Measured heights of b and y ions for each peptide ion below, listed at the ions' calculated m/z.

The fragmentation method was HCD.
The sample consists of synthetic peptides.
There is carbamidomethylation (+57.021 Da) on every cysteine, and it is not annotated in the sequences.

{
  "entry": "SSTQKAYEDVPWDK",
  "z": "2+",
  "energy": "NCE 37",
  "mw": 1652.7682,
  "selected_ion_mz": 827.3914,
  "mz_array": [147.113, 175.071, 262.140, 404.178, 448.211, 448.219, 532.273, 545.272, 603.310, 644.340, 759.367, 895.416, 1010.443, 1051.473, 1109.511, 1122.510, 1250.605],
  "intensity_array": [18, 11, 41, 4, 24, 24, 5, 100, 14, 14, 4, 3, 9, 9, 4, 8, 4],
  "ion": ["y1", "b2", "y2", "b4", "b8^2+", "y3", "b5", "y4", "b6", "y5", "y6", "b8", "b9", "y8", "b10", "y9", "y10"]
}

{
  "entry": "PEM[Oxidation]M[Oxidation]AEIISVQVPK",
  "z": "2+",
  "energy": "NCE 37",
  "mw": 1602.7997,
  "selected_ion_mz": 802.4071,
  "mz_array": [147.113, 227.103, 244.166, 343.234, 374.138, 471.293, 521.173, 592.211, 657.393, 721.253, 770.477, 834.337, 883.561, 947.421, 1083.641],
  "intensity_array": [28, 24, 100, 10, 21, 5, 7, 10, 5, 27, 5, 20, 5, 6, 3],
  "ion": ["y1", "b2", "y2", "y3", "b3", "y4", "b4", "b5", "y6", "b6", "y7", "b7", "y8", "b8", "y10"]
}

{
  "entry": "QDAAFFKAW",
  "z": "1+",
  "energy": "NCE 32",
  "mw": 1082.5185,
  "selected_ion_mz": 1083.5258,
  "mz_array": [244.093, 276.134, 315.130, 386.167, 404.229, 533.235, 551.298, 680.304, 698.366, 808.399, 840.440, 879.436],
  "intensity_array": [27, 29, 61, 100, 73, 41, 37, 11, 17, 12, 12, 46],
  "ion": ["b2", "y2", "b3", "b4", "y3", "b5", "y4", "b6", "y5", "b7", "y7", "b8"]
}

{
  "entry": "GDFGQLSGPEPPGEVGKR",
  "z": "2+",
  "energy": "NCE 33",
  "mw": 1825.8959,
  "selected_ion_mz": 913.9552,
  "mz_array": [173.056, 175.119, 303.214, 320.124, 360.235, 377.146, 459.304, 505.204, 533.288, 561.799, 588.346, 605.315, 618.288, 645.368, 661.857, 705.320, 742.421, 754.397, 762.342, 827.931, 839.473, 859.394, 885.444, 968.516, 988.437, 1065.569, 1122.590, 1209.622, 1322.706, 1450.765, 1507.786],
  "intensity_array": [1, 13, 1, 7, 7, 8, 10, 8, 1, 3, 2, 3, 6, 4, 2, 3, 12, 2, 2, 4, 100, 1, 1, 3, 1, 29, 43, 55, 18, 1, 1],
  "ion": ["b2", "y1", "y2", "b3", "y3", "b4", "y4", "b5", "y10^2+", "y11^2+", "y5", "y12^2+", "b6", "y6", "y13^2+", "b7", "y7", "y15^2+", "b8", "y16^2+", "y8", "b9", "y17^2+", "y9", "b10", "y10", "y11", "y12", "y13", "y14", "y15"]
}

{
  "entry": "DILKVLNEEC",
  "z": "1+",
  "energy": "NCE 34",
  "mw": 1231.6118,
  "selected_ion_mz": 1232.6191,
  "mz_array": [179.048, 229.118, 308.091, 342.202, 470.297, 551.177, 569.366, 664.261, 682.450, 763.329, 796.493, 891.424, 925.535, 1004.508],
  "intensity_array": [13, 60, 7, 44, 26, 4, 100, 5, 37, 5, 5, 15, 5, 5],
  "ion": ["y1", "b2", "y2", "b3", "b4", "y4", "b5", "y5", "b6", "y6", "b7", "y7", "b8", "y8"]
}